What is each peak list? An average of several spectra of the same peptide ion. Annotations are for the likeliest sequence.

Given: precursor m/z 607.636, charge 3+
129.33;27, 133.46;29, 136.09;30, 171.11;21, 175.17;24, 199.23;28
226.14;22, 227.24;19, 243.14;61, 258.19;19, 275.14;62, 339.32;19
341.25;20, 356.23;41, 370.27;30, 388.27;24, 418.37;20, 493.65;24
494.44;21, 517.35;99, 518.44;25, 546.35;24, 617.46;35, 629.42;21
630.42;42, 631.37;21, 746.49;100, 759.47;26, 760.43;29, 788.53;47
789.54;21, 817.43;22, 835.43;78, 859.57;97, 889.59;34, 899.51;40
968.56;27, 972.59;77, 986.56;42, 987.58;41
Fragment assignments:
- 275.14: b2
- 370.27: b3-H2O
- 388.27: b3
- 418.37: b8 2+
- 493.65: y9 2+
- 517.35: y4
- 518.44: y4 isotope
- 546.35: b5
- 629.42: y12-H2O 2+
- 630.42: y5
- 631.37: y5 isotope
- 788.53: y7
- 789.54: y7 isotope
- 817.43: b8-H2O
- 835.43: b8
- 889.59: y8
- 968.56: y9-H2O
- 986.56: y9
Top candidate: HHLSASSDPTGTLPSWK - 99%
Modified residues: none
Elemental formula: C80H121N23O26
Cleavages seen: 8 of 16

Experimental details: The sample was obtained from Zea mays. Fragmentation used: HCD. Expect fragment mass errors of up to 0.5 m/z.